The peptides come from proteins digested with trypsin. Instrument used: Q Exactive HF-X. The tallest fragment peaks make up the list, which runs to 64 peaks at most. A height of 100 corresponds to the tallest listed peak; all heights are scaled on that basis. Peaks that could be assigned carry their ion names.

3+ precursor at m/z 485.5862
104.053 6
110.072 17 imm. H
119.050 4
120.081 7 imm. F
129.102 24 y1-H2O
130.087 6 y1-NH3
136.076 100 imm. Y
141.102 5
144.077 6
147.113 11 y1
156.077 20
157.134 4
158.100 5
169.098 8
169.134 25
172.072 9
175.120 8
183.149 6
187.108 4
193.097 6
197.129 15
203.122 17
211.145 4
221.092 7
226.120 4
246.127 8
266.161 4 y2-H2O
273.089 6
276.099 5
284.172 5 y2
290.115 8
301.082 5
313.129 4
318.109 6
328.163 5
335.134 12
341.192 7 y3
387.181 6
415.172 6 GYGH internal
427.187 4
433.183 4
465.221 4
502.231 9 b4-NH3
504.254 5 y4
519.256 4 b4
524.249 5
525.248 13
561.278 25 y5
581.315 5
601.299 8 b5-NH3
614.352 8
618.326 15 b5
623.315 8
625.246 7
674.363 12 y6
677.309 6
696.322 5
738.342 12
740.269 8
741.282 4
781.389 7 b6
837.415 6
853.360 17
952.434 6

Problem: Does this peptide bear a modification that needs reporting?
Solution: Nope.

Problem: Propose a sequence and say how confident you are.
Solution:
- KFENVYIGYGHK, confident

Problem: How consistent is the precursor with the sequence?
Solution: theoretical_mz=485.5857; error=+0.9 ppm.

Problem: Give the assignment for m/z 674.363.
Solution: m/z 674.363, ion y6, the last 6 residues (IGYGHK), charge 1+.